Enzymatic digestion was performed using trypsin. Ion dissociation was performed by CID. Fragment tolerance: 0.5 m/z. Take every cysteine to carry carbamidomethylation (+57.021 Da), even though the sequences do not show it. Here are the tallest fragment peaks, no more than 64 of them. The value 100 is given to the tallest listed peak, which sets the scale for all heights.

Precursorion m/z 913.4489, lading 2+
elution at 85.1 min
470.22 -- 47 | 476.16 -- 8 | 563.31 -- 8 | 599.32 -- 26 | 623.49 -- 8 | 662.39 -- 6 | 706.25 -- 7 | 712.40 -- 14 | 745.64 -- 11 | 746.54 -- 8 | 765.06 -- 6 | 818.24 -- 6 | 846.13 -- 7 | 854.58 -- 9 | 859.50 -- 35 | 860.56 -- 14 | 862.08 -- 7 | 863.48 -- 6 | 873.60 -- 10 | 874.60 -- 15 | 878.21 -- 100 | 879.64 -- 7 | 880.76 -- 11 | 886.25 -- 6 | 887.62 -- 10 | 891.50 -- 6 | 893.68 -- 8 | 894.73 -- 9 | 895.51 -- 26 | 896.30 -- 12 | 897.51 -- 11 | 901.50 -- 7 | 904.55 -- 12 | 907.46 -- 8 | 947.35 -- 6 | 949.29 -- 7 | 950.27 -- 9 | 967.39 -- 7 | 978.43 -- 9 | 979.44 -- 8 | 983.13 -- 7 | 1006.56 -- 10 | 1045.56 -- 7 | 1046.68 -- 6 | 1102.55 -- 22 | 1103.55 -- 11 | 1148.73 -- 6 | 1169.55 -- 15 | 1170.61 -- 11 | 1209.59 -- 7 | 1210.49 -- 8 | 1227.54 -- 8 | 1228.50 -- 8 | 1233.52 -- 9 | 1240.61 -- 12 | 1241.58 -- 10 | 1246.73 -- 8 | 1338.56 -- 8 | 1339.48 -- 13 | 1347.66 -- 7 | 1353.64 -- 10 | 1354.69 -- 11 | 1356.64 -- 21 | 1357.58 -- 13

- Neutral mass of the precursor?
  Multiplying (m/z − 1.00728) by 2 gives a neutral mass of 1824.883 Da.

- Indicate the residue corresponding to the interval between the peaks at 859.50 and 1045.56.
  Peak-to-peak difference 186.06; matches tryptophan (W), residue mass 186.08.

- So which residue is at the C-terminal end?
  It is arginine (R).

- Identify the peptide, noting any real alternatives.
  SIDYNMGWFLEPVVR (0.99)

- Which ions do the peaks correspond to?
  470.22 [y4], 599.32 [y5 +E], 712.40 [y6 +L], 859.50 [y7 +F], 1045.56 [y8 +W], 1102.55 [y9 +G], 1233.52 [y10 +M], 1347.66 [y11 +N], 967.39 [b8], 1227.54 [b10 +FL], 1356.64 [b11 +E], 706.25 [b6-H2O], 949.29 [b8-H2O], 950.27 [b8-NH3], 1209.59 [b10-H2O], 1210.49 [b10-NH3], 1338.56 [b11-H2O], 1339.48 [b11-NH3], 904.55 [precursor-H2O 2+], 860.56 [y7 13C], 1046.68 [y8 13C], 1103.55 [y9 13C], 1357.58 [b11 13C]

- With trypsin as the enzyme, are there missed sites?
  Zero missed sites.

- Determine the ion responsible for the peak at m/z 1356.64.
  m/z 1356.64 is b11: the first 11 residues (SIDYNMGWFLE), charge 1+.

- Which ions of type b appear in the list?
  b8, b10 and b11.

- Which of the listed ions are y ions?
  y4, y5, y6, y7, y8, y9, y10 and y11.